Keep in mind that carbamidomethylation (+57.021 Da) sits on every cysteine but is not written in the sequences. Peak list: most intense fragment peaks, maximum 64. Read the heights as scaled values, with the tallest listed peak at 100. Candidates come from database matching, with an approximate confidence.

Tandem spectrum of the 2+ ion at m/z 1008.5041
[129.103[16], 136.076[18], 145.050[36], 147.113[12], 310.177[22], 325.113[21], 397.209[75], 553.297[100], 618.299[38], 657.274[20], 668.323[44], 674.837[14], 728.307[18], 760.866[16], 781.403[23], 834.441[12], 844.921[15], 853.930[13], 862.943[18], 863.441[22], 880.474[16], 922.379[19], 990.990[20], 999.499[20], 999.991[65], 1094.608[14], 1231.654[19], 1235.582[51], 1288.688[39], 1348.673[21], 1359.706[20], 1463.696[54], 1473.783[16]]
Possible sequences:
1. YQGGHNAGHTLVIDGVSYK 0.99
Chemical formula: C89H134N26O28 | Mass error: +3.7 ppm | Explained intensity: 92% | Protein: Adenylosuccinate synthetase (purA, P0C115) | Protein positions: 33-51 | Taxon: Brucella abortus | Stretches of unproven order: Y1-Q2, G4-H5, T10-L11
Annotation: 147.113 is y1+, 310.177 is y2+, 397.209 is y3+, 553.297 is y5+, 668.323 is y6+, 781.403 is y7+, 880.474 is y8+, 1094.608 is y10+, 1231.654 is y11+, 1288.688 is y12+, 1359.706 is y13+, 1473.783 is y14+, 834.441 is y16++, 862.943 is y17++, 657.274 is b6+, 728.307 is b7+, 922.379 is b9+, 1235.582 is b12+, 618.299 is b12++, 1348.673 is b13+, 674.837 is b13++, 1463.696 is b14+, 760.866 is b15++, 853.930 is b17++, 129.103 is y1-H2O+, 863.441 is y8-NH3+, 844.921 is b17-H2O++, 999.499 is parent-H2O++, 999.991 is parent-NH3++, 136.076 is immonium Y

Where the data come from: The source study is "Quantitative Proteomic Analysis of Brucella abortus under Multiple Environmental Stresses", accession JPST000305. The material is from Brucella abortus. Sample details: strain: 104-M; material: cells. enzyme=trypsin. Instrument | Q Exactive.